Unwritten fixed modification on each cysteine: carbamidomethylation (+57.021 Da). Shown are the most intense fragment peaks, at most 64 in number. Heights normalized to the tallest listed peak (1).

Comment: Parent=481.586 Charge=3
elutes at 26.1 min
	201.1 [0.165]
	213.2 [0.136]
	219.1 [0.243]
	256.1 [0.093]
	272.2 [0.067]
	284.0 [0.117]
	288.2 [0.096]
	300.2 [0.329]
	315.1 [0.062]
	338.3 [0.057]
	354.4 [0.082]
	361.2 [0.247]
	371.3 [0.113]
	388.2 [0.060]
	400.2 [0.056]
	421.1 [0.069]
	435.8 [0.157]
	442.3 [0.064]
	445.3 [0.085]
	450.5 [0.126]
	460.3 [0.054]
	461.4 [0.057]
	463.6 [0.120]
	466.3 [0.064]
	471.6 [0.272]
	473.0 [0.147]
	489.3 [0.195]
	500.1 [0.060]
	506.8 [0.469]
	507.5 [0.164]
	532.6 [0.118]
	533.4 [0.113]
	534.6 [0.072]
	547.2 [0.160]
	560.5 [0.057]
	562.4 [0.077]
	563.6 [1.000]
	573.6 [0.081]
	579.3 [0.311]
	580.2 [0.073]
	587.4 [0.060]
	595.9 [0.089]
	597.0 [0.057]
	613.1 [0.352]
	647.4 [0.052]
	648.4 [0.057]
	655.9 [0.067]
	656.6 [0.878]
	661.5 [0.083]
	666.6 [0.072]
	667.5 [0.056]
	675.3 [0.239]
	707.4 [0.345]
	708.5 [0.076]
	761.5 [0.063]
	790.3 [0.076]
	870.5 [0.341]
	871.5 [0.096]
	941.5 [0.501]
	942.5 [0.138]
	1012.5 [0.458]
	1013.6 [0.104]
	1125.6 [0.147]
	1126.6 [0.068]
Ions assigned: b2-H2O (201.1) | b2 (219.1) | b3-H2O (300.2) | y5 2+ (354.4) | y6 2+ (435.8) | y7 2+ (471.6) | y8 2+ (506.8) | y9 2+ (563.6) | y4 (579.3) | y4 isotope (580.2) | y10 2+ (613.1) | y11-H2O 2+ (647.4) | y11 2+ (656.6) | y5 (707.4) | y5 isotope (708.5) | y6 (870.5) | y6 isotope (871.5) | y7 (941.5) | y7 isotope (942.5) | y8 (1012.5) | y8 isotope (1013.6) | y9 (1125.6) | y9 isotope (1126.6)
Sequence: MSVLAAYKEFQR
ID confidence: 0.99
Modifications: none; Calculated monoisotopic mass: 1441.7388 Da; Explained intensity: 63%; Protein match: NADH dehydrogenase [ubiquinone] 1 alpha subcomplex subunit 6 (nuo-3, O18236); Taxon: Caenorhabditis elegans; Neutral mass: 1441.736 Da; Order not fixed by the main ion series: E9-R12

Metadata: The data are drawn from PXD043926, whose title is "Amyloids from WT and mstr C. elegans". The origin of the sample is Caenorhabditis elegans. The study profiles the amyloid proteome of Caenorhabditis elegans, comparing wild-type (N2) worms with an mstr strain. Amyloids were enriched from young adult worms and analysed by bottom-up proteomics. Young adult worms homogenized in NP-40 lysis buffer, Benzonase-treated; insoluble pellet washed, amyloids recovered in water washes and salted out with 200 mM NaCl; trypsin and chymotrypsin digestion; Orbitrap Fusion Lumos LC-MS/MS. Experimental condition: strain: N2; genotype: wild type; material: whole worms; time: young adult; extract: amyloid enrichment (water-recovered, NaCl-precipitated insoluble fraction). Proteolysis was carried out with trypsin. Peptides were fragmented with HCD and the spectra were recorded on Orbitrap Fusion Lumos. MS2 resolution: low (0.5 m/z tolerance).